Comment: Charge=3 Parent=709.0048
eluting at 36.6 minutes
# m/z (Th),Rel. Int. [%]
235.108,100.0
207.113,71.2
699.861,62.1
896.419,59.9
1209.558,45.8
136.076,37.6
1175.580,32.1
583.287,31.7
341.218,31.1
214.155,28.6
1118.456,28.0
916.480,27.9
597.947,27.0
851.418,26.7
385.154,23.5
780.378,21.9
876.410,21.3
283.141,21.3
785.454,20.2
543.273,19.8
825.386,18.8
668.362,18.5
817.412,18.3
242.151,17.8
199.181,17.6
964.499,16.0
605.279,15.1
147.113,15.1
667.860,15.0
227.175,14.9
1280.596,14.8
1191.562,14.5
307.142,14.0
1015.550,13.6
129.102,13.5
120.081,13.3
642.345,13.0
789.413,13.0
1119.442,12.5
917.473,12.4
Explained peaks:
- 147.11: y1 +K
- 307.14: y2 +C(cam)
- 543.27: y4 +HV
- 642.35: y5 +V
- 789.41: y6 +F
- 1209.56: y9 +PC(cam)Y
- 605.28: y9++
- 1280.60: y10 +A
- 896.42: y15++
- 597.95: y15+++
- 235.11: b2 +AY
- 129.10: y1-H2O
- 207.11: a2
- 283.14: internal PGQ
- 583.29: internal PGQTQA
- 120.08: imm(F)
- 136.08: imm(Y)
Likeliest peptide: AYVPGQTQAPC(cam)YFVHVC(cam)K
Confidence: very strong
PTMs: carbamidomethylation on C11 and carbamidomethylation on C17; Chemical formula: C96H141N25O26S2; Cleavages seen: 9 of 17; Stretches of unproven order: A1-Y2, P4-Q8, P10-Y12, H15-V16

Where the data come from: Sample origin: Scophthalmus maximus. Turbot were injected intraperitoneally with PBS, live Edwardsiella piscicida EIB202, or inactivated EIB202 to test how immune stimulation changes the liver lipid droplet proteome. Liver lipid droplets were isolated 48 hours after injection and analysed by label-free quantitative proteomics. The protein sample was treated with trypsin for digestion. Spectra were recorded on Q Exactive HF using HCD fragmentation.